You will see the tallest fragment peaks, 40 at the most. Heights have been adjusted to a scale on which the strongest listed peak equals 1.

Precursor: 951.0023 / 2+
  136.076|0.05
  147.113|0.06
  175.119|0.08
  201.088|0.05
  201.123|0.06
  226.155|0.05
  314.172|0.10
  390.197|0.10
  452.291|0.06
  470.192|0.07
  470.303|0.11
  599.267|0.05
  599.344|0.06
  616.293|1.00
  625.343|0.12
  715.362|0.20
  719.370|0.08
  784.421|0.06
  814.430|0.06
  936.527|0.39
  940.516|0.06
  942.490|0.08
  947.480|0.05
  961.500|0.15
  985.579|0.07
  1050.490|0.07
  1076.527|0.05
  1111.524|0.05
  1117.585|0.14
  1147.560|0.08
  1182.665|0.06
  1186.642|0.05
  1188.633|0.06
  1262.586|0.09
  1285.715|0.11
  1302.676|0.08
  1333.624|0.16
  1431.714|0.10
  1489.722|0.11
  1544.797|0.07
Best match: DLKLENAGVFVVPENEK
How sure: very high, 99%
Modified residues: none; Chemical formula: C85H137N21O28; Precursor mass error: -2.2 ppm; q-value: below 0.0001
Fragment assignments: 147.113 [y1], 201.123 [a2], 390.197 [y3], 452.291 [b4-H2O], 470.192 [int. PENE], 470.303 [b4], 599.267 [y5-NH3], 599.344 [b5], 616.293 [y5], 715.362 [y6], 784.421 [b7], 814.430 [y7], 940.516 [b9], 942.490 [precursor-NH3(2+)], 961.500 [y8], 1117.585 [y10], 1186.642 [b11], 1188.633 [y11], 1285.715 [b12], 1302.676 [y12], 1431.714 [y13], 1544.797 [y14]

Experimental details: Sample: Nasonia vitripennis. The digesting enzyme was trypsin. Mass spectrometer used: Q Exactive HF.